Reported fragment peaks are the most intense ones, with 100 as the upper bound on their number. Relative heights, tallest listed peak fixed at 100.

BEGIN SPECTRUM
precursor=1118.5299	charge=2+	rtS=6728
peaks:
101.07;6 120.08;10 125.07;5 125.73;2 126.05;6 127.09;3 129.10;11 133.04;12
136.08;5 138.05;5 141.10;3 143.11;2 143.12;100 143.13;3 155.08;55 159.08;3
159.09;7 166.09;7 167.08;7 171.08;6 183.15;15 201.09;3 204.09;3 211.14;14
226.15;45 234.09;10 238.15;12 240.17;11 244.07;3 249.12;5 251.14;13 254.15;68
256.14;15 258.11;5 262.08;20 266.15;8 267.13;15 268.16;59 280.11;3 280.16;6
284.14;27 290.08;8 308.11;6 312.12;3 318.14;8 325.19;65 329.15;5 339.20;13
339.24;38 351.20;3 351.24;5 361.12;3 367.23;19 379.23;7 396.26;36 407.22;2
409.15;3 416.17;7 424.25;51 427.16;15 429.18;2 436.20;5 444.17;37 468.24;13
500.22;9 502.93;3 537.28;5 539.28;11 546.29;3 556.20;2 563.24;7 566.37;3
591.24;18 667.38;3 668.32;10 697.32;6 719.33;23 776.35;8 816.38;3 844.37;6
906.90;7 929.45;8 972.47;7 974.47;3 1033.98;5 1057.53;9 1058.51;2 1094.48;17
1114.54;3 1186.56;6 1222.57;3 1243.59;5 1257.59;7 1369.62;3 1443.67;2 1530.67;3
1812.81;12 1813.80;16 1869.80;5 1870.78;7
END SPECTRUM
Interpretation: (+57.02)-IPGVPWC(+57.02)FKPLQEAEC(+57.02)TF
Conf.: 75%
Could also be: none of these (25%)
Observed mass: 2235.045 Da
Peak annotations: 166.09 -> y(1)+ +F, 267.13 -> y(2)+ +T, 427.16 -> y(3)+ +C(+57.02), 556.20 -> y(4)+ +E, 1094.48 -> y(9)+, 1222.57 -> y(10)+ +K, 1369.62 -> y(11)+ +F, 1812.81 -> y(14)+ +PWC(+57.02), 906.90 -> y(14)++, 268.16 -> b(2)+ +(+57.02)-IP, 325.19 -> b(3)+ +G, 424.25 -> b(4)+ +V, 249.12 -> y(2)-H2O+, 409.15 -> y(3)-H2O+, 143.12 -> a(1)+, 240.17 -> a(2)+, 396.26 -> a(4)+, 254.15 -> internal PGV, 329.15 -> internal QEA, 339.20 -> internal PLQ, 339.24 -> internal KPL, 351.20 -> internal PGVP, 361.12 -> internal AEC(+57.02), 436.20 -> internal C(+57.02)FK, 444.17 -> internal PWC(+57.02), 468.24 -> internal PLQE, 537.28 -> internal PGVPW, 539.28 -> internal PLQEA, 591.24 -> internal PWC(+57.02)F, 668.32 -> internal PLQEAE, 719.33 -> internal PWC(+57.02)FK, 816.38 -> internal PWC(+57.02)FKP, 101.07 -> Imm-Q, 120.08 -> Imm-F, 133.04 -> Imm-C(cam), 159.09 -> Imm-W, 1813.80 -> y(14)+ M+1

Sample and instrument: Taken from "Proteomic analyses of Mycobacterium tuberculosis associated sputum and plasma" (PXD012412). The study covers Mycobacterium tuberculosis and Homo sapiens. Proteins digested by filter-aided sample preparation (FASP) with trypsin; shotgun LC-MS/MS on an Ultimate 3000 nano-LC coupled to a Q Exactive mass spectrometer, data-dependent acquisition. The sample: extract: FASP tryptic digest. The digestion used trypsin. Acquired on Q Exactive with HCD.